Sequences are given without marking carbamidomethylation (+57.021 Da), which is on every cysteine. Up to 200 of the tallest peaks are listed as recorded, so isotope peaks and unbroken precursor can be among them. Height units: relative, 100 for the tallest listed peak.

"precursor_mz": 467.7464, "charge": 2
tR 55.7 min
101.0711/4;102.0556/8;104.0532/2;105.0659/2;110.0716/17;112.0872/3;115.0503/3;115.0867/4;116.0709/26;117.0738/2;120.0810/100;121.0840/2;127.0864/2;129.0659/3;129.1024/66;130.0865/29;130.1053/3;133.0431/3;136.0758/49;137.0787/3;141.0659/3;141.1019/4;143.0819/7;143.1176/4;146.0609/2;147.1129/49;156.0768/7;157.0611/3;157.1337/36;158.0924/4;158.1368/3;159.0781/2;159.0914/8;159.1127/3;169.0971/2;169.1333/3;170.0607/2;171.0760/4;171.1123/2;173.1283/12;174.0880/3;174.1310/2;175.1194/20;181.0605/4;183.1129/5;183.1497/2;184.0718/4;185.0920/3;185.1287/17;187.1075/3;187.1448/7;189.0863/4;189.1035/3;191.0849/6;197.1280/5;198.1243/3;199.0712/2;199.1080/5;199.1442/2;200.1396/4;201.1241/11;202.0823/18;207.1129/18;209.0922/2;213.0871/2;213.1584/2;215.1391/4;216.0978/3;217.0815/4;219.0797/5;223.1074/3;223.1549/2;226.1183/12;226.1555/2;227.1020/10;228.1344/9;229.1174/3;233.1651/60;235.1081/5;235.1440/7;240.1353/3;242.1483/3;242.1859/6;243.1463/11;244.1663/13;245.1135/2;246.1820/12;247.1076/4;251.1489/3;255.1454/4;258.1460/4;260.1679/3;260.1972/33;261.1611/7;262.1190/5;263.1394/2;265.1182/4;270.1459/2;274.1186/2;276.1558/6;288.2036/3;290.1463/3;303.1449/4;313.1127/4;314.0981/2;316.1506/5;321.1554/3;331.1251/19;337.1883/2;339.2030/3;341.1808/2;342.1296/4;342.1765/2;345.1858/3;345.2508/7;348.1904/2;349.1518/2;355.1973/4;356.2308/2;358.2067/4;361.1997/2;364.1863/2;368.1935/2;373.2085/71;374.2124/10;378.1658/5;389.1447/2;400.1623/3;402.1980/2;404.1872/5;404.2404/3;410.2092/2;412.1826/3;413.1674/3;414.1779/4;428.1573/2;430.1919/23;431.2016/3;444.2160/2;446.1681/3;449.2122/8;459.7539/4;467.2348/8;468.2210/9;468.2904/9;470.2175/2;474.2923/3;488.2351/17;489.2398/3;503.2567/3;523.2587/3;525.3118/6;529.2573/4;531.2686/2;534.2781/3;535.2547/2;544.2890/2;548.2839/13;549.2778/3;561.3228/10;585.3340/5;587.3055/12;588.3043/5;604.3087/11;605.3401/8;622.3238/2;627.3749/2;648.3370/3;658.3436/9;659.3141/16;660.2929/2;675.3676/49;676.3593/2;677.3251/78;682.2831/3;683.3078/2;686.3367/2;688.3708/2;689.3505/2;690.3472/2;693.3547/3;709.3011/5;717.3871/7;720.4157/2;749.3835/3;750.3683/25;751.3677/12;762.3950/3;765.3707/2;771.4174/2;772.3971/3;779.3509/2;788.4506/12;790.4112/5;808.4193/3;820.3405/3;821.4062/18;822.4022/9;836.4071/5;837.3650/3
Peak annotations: 147.1129 is y1 +K | 276.1558 is y2 +E | 373.2085 is y3 +P | 488.2351 is y4 +D | 587.3055 is y5 +V | 750.3683 is y6 +Y | 821.4062 is y7 +A | 185.1287 is b2 +LA | 348.1904 is b3 +Y | 129.1024 is y1-H2O | 130.0865 is y1-NH3 | 258.1460 is y2-H2O | 355.1973 is y3-H2O | 402.1980 is y7-H2O²⁺ | 157.1337 is a2 | 342.1296 is int(DPE) | 378.1658 is int(YVD) | 102.0556 is imm E | 136.0758 is imm Y | 130.1053 is y1-H2O 13C | 137.0787 is imm Y 13C | 158.1368 is a2 13C | 374.2124 is y3 13C | 489.2398 is y4 13C | 588.3043 is y5 13C | 751.3677 is y6 13C | 822.4022 is y7 13C
Best hit: LAYVDPEK, probability 99%
Modified residues: none | Elemental formula: C43H67N9O14 | Calculated mass: 933.4807 Da | Precursor error: -2.7 ppm | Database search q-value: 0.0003 | From protein: STI1/HOP DP domain-containing protein (DPMN_087679, A0A9D4QVU0) | Protein positions: 366-373 | Order not fixed by the main ion series: none

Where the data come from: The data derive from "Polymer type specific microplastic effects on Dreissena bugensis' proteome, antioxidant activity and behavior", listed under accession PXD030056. Sampled organism(s): Dreissena rostriformis bugensis. Recorded for this sample: material: digestive gland. Proteolysis: trypsin. The instrument in this experiment was Q Exactive HF-X.